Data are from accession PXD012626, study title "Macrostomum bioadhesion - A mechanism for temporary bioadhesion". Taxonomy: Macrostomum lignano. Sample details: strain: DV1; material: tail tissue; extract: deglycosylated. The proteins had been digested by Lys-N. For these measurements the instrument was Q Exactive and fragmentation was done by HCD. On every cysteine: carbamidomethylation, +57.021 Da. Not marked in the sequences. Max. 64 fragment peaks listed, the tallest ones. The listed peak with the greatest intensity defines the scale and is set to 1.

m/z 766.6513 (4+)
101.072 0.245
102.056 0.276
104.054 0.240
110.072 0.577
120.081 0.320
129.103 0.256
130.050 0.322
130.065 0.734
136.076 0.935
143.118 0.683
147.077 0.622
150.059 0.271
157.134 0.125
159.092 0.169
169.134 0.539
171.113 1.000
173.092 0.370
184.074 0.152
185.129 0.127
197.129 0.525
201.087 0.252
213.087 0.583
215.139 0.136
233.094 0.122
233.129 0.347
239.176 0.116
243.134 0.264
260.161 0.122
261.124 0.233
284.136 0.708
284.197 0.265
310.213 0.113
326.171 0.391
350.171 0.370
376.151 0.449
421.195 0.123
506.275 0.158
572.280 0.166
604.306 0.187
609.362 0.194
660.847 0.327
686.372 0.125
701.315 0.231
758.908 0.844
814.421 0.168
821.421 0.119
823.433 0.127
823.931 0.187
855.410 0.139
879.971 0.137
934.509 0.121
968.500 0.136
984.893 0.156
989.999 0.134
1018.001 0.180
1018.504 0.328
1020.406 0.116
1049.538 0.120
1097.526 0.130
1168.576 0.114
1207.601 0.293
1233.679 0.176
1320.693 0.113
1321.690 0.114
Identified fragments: {"b_2+": 171.113, "imm(Y)": 136.076, "y_13++": 758.908, "y_2+": 284.136, "a_2+": 143.118, "y_1+": 147.077, "PD internal": 213.087, "imm(H)": 110.072, "PV-CO internal": 169.134, "PV internal": 197.129, "PYD internal": 376.151, "LPD internal": 326.171, "PY-CO internal": 233.129, "y_11++": 660.847, "y_1-NH3+": 130.050, "y_10+": 1207.601, "imm(E)": 102.056, "b_3+": 284.197, "LE internal": 243.134, "imm(Q)": 101.072, "imm(M)": 104.054, "PY internal": 261.124, "PDLPYD internal": 701.315, "b_6+": 609.362, "y_14++ isotope": 823.931, "y_10++": 604.306, "y_14-H2O++": 814.421, "y_13+++": 506.275, "y_15++": 879.971, "LE-CO internal": 215.139, "AL internal": 185.129, "y_14++": 823.433, "AL-CO internal": 157.134, "y_3+": 421.195, "y_7+": 934.509, "y_8+": 1049.538, "y_6+": 821.421, "y_11+ isotope": 1321.690, "VLP internal": 310.213, "y_11+": 1320.693}
Possible identities:
#1 AVLPDLPYDYSALEPVISADIMRLHHQ (near certain)
Mods: none
Error: +7.4 ppm
Matched intensity: 72%
Backbone bonds with an ion: 14 of 26
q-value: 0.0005
Specificity: one end was not made by the enzyme
Order not shown by the fragments: A1-V2, P4-L6, P7-A12, P15-V16, S18-A19, M22-L24